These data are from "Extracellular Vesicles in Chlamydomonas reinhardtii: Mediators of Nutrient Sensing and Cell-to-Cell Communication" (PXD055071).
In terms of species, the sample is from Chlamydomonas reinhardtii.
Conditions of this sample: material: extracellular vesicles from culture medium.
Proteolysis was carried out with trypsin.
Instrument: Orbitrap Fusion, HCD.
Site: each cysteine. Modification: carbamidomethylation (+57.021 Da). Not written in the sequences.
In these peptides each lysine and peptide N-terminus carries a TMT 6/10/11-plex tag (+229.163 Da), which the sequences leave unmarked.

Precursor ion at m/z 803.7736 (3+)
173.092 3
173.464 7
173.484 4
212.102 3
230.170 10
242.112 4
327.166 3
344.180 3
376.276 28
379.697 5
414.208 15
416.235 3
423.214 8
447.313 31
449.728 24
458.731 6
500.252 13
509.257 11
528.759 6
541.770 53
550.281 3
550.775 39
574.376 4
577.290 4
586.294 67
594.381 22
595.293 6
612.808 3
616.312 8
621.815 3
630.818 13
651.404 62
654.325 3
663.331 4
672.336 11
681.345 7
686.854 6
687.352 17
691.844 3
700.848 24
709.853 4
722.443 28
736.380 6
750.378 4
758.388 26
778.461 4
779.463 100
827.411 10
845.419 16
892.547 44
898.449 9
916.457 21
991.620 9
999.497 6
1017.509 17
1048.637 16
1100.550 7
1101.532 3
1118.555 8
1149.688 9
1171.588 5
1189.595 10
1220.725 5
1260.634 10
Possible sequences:
* ADEAAASATTAATGVLGAGFAK | 0.99
Modifications: only the fixed ones
Elemental formula: C99[13C]8H175N25[15N]2O35
Mass error: +1.5 ppm
Intensity explained: 59%
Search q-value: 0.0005
From protein: Uncharacterized protein (CHLRE_03g145647v5, A0A2K3DVC5)
Species: Chlamydomonas reinhardtii
Observed mass: 2408.299 Da
Order not fixed by the main ion series: A1-D2, E3-A4
Peak annotations: internal AT 173.09; tag ion 230.17; y1 376.28; b2 416.24; y2 447.31; y3 594.38; b4 616.31; y4 651.40; b5 687.35; y5 722.44; b6 758.39; y6 779.46; b7-H2O 827.41; b7 845.42; y7 892.55; b8-H2O 898.45; b8 916.46; y8 991.62; b9-H2O 999.50; b9 1017.51; y9 1048.64; b10-H2O 1100.55; b10 1118.56; y10 1149.69; b11-H2O 1171.59; b11 1189.60; y11 1220.73; b12 1260.63